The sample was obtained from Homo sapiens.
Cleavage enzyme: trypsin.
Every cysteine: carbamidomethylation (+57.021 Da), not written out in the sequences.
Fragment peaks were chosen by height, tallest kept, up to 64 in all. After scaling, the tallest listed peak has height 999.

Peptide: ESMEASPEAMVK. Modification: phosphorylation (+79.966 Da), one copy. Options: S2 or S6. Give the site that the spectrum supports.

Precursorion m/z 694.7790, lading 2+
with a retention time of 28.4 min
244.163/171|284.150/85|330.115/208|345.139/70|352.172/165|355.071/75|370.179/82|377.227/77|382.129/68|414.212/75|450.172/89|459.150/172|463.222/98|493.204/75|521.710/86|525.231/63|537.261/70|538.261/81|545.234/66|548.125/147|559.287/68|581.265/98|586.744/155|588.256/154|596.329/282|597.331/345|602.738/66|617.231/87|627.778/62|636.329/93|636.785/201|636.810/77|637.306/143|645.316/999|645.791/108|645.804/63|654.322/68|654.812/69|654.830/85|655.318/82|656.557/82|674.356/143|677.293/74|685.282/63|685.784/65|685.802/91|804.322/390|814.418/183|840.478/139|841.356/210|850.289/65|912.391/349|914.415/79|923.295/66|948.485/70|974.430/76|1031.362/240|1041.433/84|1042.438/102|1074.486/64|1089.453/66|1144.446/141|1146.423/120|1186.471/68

Site: S6. Peptide: ESMEAS(ph)PEAMVK. Checked against y10(2+) at 586.744, y7 at 841.356 and y8 at 912.391: S6 fits, no fit for S2.

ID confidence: secure, 99%
Fragment ions:
mz,ion
377.227,y3
674.356,y6
841.356,y7
912.391,y8
1041.433,y9
586.744,y10(2+)
559.287,y5-H2O
814.418,y8-H3PO4
1074.486,y10-H3PO4
581.265,y11-H3PO4(2+)
330.115,b3-H2O
459.150,b4-H2O
617.231,b6-H3PO4
923.295,b8-H2O
645.791,p-H3PO4(2+)
685.784,p-H2O(2+)
1042.438,y9 M+1